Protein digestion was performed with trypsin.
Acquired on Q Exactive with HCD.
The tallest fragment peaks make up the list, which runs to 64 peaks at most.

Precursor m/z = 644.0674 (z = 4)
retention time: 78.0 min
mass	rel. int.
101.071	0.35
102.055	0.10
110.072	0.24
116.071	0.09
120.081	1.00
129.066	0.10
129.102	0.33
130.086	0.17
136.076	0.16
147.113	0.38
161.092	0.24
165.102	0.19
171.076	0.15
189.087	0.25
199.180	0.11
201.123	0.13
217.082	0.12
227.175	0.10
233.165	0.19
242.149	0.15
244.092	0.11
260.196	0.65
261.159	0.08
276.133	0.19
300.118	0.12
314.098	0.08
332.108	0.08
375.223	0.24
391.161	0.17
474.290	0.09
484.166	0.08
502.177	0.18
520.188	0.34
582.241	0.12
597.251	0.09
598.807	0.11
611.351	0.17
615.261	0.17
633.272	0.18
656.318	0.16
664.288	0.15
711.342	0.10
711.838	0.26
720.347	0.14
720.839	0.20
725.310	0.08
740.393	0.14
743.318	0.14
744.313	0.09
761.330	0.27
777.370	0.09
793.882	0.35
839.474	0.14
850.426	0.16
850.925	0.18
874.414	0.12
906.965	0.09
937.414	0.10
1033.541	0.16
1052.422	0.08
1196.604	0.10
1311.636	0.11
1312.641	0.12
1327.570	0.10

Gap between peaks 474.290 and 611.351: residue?
A gap of 137.061 fits histidine (H), residue mass 137.059.

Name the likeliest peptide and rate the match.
{"TSESDLQILFQDYGHVEHVDLK": "99%"}

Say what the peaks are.
Q immonium 101.071
E immonium 102.055
H immonium 110.072
F immonium 120.081
y1-H2O 129.102
y1-NH3 130.086
Y immonium 136.076
y1 147.113
a2 161.092
b2-H2O 171.076
b2 189.087
int IL-CO 199.180
int SE 217.082
int IL 227.175
int LF-CO 233.165
int LQ 242.149
int QD 244.092
y2 260.196
int LF 261.159
int FQ 276.133
b3-H2O 300.118
int ESD-H2O 314.098
int ESD 332.108
y3 375.223
int FQD 391.161
y4 474.290
b5-H2O 502.177
b5 520.188
y10++ 598.807
y5 611.351
b6-H2O 615.261
b6 633.272
y11++ 656.318
y12-H2O++ 711.342
y12-NH3++ 711.838
y12++ 720.347
y6 740.393
b7-H2O 743.318
b7 761.330
y13++ 793.882
y14++ 850.426
y14++ isotope 850.925
b8 874.414
y15++ 906.965
y9 1033.541
y10 1196.604
y11 1311.636
y11 isotope 1312.641

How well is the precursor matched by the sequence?
The theoretical m/z is 644.0684, which gives an error of -1.6 ppm.

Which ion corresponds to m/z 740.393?
The peak at m/z 740.393 is assigned to y6, which represents the last 6 residues (EHVDLK), charge 1+.